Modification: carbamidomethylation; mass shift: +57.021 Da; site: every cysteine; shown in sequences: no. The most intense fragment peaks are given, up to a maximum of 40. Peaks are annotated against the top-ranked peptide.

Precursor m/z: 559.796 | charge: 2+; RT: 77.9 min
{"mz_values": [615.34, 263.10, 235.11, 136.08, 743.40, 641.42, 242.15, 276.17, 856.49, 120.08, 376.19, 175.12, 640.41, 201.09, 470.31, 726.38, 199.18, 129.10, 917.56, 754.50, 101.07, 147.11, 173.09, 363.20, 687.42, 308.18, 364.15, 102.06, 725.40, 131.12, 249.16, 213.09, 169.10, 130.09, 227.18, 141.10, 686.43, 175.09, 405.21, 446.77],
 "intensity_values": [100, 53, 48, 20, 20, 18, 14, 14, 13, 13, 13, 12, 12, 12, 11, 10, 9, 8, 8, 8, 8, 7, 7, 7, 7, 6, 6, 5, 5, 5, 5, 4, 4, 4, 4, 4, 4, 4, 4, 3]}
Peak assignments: {"y1": 175.12, "y2": 276.17, "y3": 405.21, "y5": 615.34, "y5²⁺": 308.18, "y6": 743.40, "y7": 856.49, "b2": 263.10, "b3": 376.19, "y6-H2O": 725.40, "y6-NH3": 726.38, "y6-H2O²⁺": 363.20, "a2": 235.11, "internal LQ": 242.15, "imm. Q": 101.07, "imm. E": 102.06, "imm. F": 120.08}
Plausible peptides:
1. DFLQPLETR, 99%
Mods: none; Calculated monoisotopic mass: 1117.5768 Da; Explained intensity: 66%; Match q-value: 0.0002; Order not shown by the fragments: D1-F2, P5-L6

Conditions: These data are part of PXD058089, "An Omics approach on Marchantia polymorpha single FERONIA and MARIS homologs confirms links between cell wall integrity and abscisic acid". The biological source of the sample is Marchantia polymorpha. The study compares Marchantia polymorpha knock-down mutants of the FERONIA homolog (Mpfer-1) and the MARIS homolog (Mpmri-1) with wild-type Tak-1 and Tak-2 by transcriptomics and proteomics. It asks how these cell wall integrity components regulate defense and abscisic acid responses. Recorded for this sample: run type: fraction series; material: thallus with rhizoids; pooled conditions: Tak-1, Tak-2, Mpfer-1, Mpmri-1; extract: strong cation exchange fractionation; fraction: SCX fraction 6. Proteins were subjected to digestion with trypsin. Setup: Q Exactive Plus, HCD.